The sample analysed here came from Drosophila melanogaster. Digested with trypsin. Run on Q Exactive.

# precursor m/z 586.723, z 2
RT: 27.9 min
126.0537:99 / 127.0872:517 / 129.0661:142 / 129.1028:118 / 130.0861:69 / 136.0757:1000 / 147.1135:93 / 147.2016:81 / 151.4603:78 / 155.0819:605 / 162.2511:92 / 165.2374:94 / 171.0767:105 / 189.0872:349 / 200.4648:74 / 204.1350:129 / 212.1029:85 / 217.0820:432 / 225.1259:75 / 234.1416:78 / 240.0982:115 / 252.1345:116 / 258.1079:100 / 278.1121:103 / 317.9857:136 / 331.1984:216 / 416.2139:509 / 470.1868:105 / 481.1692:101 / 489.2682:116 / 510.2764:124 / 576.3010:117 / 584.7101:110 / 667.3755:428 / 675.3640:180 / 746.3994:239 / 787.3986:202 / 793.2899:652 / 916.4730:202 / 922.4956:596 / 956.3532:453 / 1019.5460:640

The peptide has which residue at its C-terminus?
Lysine, symbol K.

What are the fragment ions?
- y1, 147.11
- y2, 204.14
- y4, 416.21
- y7, 793.29
- y8, 956.35
- b2, 217.08
- y1-18, 129.10
- y1-17, 130.09
- a2, 189.09
- immonium Y, 136.08

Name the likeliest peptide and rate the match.
* SEYGC[+57.0215]C[+57.0215]PDGK	very high, 99%